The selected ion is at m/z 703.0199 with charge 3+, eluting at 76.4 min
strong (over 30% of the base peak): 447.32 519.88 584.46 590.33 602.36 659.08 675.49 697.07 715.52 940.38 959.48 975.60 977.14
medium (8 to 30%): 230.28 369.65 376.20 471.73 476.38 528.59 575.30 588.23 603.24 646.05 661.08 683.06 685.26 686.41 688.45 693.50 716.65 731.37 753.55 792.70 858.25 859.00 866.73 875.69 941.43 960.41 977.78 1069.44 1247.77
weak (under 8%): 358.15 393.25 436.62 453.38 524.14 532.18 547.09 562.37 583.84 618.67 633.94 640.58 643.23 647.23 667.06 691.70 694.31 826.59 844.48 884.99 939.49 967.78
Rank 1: (tmt)-YMTISDEWDIPEK(tmt), carrying a sodium ion in place of a proton (+21.982 Da) at an undetermined site, 0.90
Assignments:
376.20 y1
393.25 b1
519.88 y6^2+
524.14 b2
575.30 y7-H2O^2+
584.46 y7^2+
602.36 y3
603.24 y3 M+1
685.26 y9^2+
715.52 y4
716.65 y4 M+1
753.55 b10^2+
792.70 y11^2+ or b11-H2O^2+
858.25 y12^2+
866.73 b12^2+
940.38 b6
941.43 b6 M+1
1069.44 b7

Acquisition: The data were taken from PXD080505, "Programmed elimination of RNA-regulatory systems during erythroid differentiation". Species listed for the study: Homo sapiens and Mus musculus. Sorted reticulocytes lysed in urea, reduced/alkylated, chloroform-methanol precipitated, Trypsin/LysC digested, TMT labeled, pooled, basic pH reversed-phase fractionated (12 fractions), nanoLC on Accucore C18, Orbitrap Lumos/Ascend with FAIMS in SPS-MS3 mode. Recorded for this sample: material: sorted blood reticulocytes; method: TMT multiplexed, SPS-MS3 with FAIMS; fraction: BPRP fraction 04. Digestion enzyme: trypsin. Precursor fragmentation: CID. Fragment tolerance: 0.5 m/z.